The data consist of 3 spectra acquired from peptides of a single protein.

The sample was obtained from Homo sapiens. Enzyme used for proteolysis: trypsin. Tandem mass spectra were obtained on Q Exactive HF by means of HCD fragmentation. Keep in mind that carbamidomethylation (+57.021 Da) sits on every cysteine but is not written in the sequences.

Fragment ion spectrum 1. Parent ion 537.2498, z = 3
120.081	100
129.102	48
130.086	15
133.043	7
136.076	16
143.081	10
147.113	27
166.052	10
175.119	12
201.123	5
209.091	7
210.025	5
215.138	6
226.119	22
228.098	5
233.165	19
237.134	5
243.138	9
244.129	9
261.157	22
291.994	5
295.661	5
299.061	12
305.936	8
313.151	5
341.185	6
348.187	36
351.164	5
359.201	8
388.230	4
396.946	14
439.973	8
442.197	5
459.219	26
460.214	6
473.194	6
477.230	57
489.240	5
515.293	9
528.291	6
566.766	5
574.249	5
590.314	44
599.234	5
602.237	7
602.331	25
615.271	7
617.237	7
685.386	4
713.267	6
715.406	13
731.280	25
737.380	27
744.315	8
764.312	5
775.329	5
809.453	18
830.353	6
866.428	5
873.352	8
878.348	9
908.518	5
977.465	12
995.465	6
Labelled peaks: y(1) (147.113) | y(2) (261.157) | y(3) (348.187) | y(4) (477.230) | y(5) (590.314) | y(5)^2 (295.661) | y(6) (737.380) | y(7) (866.428) | y(8) (995.465) | b(1) (143.081) | b(5) (615.271) | b(6) (744.315) | b(7) (873.352) | y(1)-18 (129.102) | y(1)-17 (130.086) | y(2)-17 (244.129) | y(4)-18 (459.219) | y(8)-18 (977.465) | imm. F (120.081)
Assignment: (carb)-VNKDDEEFIESNK
Match confidence: 85%
Next best: something unlisted 15%

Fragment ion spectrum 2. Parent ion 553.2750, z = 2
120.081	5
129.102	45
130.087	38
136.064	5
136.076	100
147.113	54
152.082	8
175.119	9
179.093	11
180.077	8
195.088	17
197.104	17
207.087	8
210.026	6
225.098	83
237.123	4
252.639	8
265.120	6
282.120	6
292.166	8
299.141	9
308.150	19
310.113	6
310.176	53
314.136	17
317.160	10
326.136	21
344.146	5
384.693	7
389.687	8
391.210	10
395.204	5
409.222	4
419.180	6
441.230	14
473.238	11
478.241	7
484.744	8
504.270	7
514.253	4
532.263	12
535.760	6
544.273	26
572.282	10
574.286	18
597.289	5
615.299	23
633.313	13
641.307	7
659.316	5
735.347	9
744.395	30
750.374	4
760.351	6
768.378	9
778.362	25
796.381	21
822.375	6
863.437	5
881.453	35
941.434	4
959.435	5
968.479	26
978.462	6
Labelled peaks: y(1) (147.113) | y(2) (310.176) | y(3) (473.238) | y(4) (574.286) | y(6) (744.395) | y(7) (881.453) | y(7)^2 (441.230) | y(8) (968.479) | y(8)^2 (484.744) | b(2) (225.098) | b(4) (419.180) | b(5) (532.263) | b(6) (633.313) | b(6)^2 (317.160) | b(7) (796.381) | b(8) (959.435) | y(1)-18 (129.102) | y(1)-17 (130.087) | y(2)-18 (292.166) | y(7)-18 (863.437) | b(2)-18 (207.087) | b(3)-18 (344.146) | b(5)-18 (514.253) | b(6)-18 (615.299) | b(6)-18^2 (308.150) | b(7)-18 (778.362) | b(7)-18^2 (389.687) | b(8)-18 (941.434) | a(2) (197.104) | a(5) (504.270) | a(7) (768.378) | parent-18^2 (544.273) | internal HG (195.088) | internal TY-28 (237.123) | internal TY (265.120) | internal SHG (282.120) | internal SHGI (395.204) | internal HGIT (409.222) | imm. Y (136.076)
Assignment: HSHGITYYK
Match confidence: 99%
Next best: none found

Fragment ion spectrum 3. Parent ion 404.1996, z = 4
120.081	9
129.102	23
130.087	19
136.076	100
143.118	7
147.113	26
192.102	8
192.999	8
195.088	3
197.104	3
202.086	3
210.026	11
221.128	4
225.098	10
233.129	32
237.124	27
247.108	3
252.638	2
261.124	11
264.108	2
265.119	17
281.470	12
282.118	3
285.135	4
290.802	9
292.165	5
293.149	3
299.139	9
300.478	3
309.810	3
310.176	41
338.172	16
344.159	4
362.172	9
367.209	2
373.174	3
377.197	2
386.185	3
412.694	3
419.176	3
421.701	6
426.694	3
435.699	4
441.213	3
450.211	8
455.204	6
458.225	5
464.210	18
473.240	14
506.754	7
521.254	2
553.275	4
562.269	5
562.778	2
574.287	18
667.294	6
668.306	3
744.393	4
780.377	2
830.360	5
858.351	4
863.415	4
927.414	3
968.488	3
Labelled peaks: y(1) (147.113) | y(2) (310.176) | y(3) (473.240) | y(3)^2 (237.124) | y(4) (574.287) | y(6) (744.393) | y(8) (968.488) | y(9)^2 (553.275) | b(2) (261.124) | b(3) (362.172) | b(7)^2 (435.699) | b(7)^3 (290.802) | b(8) (927.414) | b(8)^2 (464.210) | b(8)^3 (309.810) | y(1)-18 (129.102) | y(1)-17 (130.087) | y(2)-18 (292.165) | y(2)-17 (293.149) | b(3)-18 (344.159) | b(7)-18^2 (426.694) | b(8)-18^2 (455.204) | b(10)-18^2 (562.269) | a(2) (233.129) | internal HG (195.088) | internal HS-28 (197.104) | internal HS (225.098) | internal YT-18 (247.108) | internal SHG-18 (264.108) | internal YT (265.119) | internal SHG (282.118) | internal FH (285.135) | internal TFH (386.185) | internal HSHG (419.176) | imm. F (120.081) | imm. Y (136.076)
Assignment: PYTFHSHGITYYK
Match confidence: 99%
Next best: none found

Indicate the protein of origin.
Ceruloplasmin (CP, P00450).

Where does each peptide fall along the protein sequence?
PYTFHSHGITYYK (116-128), HSHGITYYK (120-128), VNKDDEEFIESNK (945-957).

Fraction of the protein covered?
covered=26; length=1065 residues; coverage=2%